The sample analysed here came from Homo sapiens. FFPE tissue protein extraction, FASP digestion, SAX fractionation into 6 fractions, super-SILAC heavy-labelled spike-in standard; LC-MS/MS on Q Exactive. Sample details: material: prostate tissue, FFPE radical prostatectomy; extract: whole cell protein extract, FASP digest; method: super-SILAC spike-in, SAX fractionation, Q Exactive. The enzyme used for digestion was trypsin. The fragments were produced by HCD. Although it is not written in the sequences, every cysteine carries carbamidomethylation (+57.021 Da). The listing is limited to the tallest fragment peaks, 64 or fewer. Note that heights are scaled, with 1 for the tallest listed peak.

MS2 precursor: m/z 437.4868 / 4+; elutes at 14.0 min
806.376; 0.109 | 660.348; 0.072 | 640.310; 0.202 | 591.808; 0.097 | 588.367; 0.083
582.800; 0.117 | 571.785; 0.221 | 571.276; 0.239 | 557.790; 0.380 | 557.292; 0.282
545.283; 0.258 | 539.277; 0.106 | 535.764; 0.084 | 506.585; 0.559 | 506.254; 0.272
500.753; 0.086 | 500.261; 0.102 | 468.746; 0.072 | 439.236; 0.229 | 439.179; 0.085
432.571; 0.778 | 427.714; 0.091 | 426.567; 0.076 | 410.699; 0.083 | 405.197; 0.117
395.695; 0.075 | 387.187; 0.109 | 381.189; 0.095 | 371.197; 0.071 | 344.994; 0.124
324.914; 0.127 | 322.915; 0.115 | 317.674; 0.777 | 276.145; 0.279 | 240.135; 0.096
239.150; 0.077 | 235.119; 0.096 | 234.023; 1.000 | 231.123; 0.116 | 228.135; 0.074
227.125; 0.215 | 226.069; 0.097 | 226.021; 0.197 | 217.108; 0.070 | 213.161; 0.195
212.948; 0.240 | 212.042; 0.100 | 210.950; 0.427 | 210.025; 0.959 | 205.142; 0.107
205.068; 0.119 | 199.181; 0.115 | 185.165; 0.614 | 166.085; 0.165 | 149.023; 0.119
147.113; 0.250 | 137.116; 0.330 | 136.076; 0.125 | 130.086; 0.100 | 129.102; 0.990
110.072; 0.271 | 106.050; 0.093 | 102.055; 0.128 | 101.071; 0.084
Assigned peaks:
y1 +K	147.113
y3 +EE	405.197
y5^2+ +TK	317.674
y10^2+	571.276
y10^3+	381.189
y14^3+	545.283
b2 +IV	213.161
b10^2+	557.292
y1-H2O	129.102
y1-NH3	130.086
y3-H2O	387.187
b5-H2O	588.367
a2	185.165
imm Q	101.071
imm E	102.055
imm H	110.072
b10^2+ isotope	557.790
Potential peptides:
1. IVQKHPHTGDTKEEK: 0.99
Formula: C75H123N23O25 | Calculated mass: 1745.9060 Da | Share of listed intensity explained: 35% | Bonds covered: 6 of 14 | Organism: Homo sapiens | Measured neutral mass: 1745.918 Da | Order not shown by the fragments: Q3-H5, P6-D10, T11-K12